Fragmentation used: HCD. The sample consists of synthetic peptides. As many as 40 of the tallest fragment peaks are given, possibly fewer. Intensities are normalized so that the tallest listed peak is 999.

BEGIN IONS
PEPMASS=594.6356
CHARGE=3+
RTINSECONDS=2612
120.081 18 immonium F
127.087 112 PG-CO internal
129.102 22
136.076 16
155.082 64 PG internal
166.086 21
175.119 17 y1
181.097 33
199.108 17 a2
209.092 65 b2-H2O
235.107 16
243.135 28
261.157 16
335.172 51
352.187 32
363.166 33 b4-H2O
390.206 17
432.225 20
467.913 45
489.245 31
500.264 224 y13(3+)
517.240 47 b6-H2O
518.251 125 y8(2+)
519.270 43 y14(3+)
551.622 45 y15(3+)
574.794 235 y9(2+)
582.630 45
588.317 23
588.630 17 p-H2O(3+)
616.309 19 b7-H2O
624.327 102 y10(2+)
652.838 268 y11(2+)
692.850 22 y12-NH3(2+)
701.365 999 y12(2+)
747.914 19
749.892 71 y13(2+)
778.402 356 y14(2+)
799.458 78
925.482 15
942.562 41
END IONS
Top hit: EPGPPGVLGC[Carbamidomethyl]FRGPWR
ID confidence: very strong, 99%
Alternatives: none found
Mass error: +1.0 ppm
Explained intensity: 84%
Cleavages seen: 9 of 15
Measured neutral mass: 1780.885 Da
Order taken from the database: G9-W15